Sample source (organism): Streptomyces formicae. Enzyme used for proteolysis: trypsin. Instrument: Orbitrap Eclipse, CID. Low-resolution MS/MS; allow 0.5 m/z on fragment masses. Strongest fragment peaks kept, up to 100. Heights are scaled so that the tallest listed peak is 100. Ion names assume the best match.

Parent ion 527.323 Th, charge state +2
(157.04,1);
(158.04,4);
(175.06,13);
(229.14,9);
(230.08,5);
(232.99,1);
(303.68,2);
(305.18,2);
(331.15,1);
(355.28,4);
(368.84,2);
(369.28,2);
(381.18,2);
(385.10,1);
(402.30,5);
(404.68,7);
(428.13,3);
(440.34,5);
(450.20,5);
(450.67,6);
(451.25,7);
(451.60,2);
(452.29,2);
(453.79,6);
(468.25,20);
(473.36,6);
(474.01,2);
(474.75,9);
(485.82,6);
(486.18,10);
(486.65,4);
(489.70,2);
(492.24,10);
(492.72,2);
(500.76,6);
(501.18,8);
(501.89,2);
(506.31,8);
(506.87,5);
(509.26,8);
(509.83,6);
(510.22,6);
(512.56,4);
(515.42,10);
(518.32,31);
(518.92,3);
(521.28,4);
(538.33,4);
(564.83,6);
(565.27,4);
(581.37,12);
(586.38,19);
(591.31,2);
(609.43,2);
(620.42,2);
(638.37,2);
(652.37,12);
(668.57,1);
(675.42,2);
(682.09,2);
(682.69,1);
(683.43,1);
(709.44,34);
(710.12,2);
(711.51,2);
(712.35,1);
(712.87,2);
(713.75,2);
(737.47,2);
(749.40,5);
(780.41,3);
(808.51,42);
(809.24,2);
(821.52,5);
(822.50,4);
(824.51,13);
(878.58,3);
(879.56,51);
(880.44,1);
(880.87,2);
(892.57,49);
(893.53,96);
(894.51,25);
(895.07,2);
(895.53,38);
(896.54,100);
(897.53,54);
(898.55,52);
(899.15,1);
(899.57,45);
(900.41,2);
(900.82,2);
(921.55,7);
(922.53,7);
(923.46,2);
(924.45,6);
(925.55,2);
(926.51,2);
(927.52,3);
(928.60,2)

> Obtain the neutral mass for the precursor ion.
1052.631 Da, found by subtracting 1.00728 from the m/z and multiplying the difference by 2.

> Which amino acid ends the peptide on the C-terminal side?
That is arginine (R).

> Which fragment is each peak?
y1 +R at 175.06; y4 +GVA at 402.30; y5 +A at 473.36; y6 +L at 586.38; b1 +[TMTpro]-Y at 468.25; b2 +L at 581.37; b3 +A at 652.37; b4 +G at 709.44; b5 +V at 808.51; b6 +A at 879.56; y2-NH3 at 229.14; a1 at 440.34; prec-H2O^2+ at 518.32; b6 13C at 880.44

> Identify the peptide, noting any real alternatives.
#1 [TMTpro]-YLAGVAR: very high, 98%

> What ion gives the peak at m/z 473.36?
At m/z 473.36: y5, corresponding to the last 5 residues (AGVAR), charge 1+.

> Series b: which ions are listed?
b1, b2, b3, b4, b5 and b6.

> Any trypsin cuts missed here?
None were missed.

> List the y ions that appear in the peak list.
y1, y4, y5 and y6.